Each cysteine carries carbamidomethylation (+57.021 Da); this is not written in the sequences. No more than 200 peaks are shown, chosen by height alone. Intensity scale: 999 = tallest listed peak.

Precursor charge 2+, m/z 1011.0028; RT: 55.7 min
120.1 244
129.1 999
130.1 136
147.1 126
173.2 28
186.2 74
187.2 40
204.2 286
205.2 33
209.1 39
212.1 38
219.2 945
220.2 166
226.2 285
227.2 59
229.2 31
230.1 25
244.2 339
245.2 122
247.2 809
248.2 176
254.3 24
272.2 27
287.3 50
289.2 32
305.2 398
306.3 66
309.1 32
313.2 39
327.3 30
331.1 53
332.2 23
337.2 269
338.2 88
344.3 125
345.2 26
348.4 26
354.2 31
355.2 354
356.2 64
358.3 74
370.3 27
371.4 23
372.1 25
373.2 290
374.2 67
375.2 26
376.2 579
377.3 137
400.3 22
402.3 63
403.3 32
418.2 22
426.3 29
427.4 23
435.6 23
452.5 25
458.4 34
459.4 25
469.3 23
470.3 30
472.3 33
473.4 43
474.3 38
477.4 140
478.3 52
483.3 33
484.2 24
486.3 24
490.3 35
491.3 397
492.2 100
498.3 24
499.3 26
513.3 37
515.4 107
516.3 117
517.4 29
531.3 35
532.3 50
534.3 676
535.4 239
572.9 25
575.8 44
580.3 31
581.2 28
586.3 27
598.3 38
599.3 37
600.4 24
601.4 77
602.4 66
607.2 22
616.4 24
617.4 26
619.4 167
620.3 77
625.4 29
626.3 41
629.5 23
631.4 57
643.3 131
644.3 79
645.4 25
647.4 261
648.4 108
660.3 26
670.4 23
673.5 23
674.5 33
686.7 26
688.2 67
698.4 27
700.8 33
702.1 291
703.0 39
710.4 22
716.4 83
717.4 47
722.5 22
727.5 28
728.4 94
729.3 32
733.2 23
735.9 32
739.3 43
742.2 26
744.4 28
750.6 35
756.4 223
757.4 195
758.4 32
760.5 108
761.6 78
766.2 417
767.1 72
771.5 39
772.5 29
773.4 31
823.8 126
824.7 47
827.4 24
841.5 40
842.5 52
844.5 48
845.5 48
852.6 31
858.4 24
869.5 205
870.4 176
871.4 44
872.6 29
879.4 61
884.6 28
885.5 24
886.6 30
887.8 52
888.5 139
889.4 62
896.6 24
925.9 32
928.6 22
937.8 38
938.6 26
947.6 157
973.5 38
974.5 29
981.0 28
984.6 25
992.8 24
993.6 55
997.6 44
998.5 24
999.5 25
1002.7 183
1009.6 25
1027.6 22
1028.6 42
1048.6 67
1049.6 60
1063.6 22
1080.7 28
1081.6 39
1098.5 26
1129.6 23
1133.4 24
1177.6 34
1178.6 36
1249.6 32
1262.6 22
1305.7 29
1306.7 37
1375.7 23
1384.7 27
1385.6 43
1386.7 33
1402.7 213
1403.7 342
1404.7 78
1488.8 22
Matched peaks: 147.1 [y1 +K], 204.2 [y2 +G], 305.2 [y3 +T], 477.4 [y5 +TA], 534.3 [y6 +G], 647.4 [y7 +I], 760.5 [y8 +L], 1048.6 [y10 +CQ], 1177.6 [y11 +E], 1305.7 [y13 +GA], 1402.7 [y14 +P], 702.1 [y14^2+], 766.2 [y15^2+ +K], 247.2 [b2 +FV], 491.3 [b4 +ED], 619.4 [b5 +K], 716.4 [b6 +P], 773.4 [b7 +G], 844.5 [b8 +A], 973.5 [b9 +E], 129.1 [y1-H2O], 516.3 [y6-H2O], 229.2 [b2-H2O], 601.4 [b5-H2O], 698.4 [b6-H2O], 756.4 [b7-NH3], 827.4 [b8-NH3], 219.2 [a2], 376.2 [y4 or b3], 478.3 [y5 isotope], 492.2 [b4 isotope], 535.4 [y6 isotope], 620.3 [b5 isotope], 648.4 [y7 isotope], 717.4 [b6 isotope], 974.5 [b9 isotope]
Best match: FVEDKPGAECQLIGTATGK [very high]
PTMs: only the fixed ones
Molecular formula: C87H141N23O30S
Monoisotopic mass: 2019.9935 Da
Mass error: -1.2 ppm
Neutral mass: 2019.991 Da

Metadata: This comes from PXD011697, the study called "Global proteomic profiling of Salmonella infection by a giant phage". In terms of species, the sample is from Salmonella phage SPN3US. Experimental condition: material: cells; medium: M9CA medium with glucose. Proteins were cut into peptides with trypsin. Instrument = Orbitrap Fusion Lumos. Expect fragment mass errors of up to 0.5 m/z.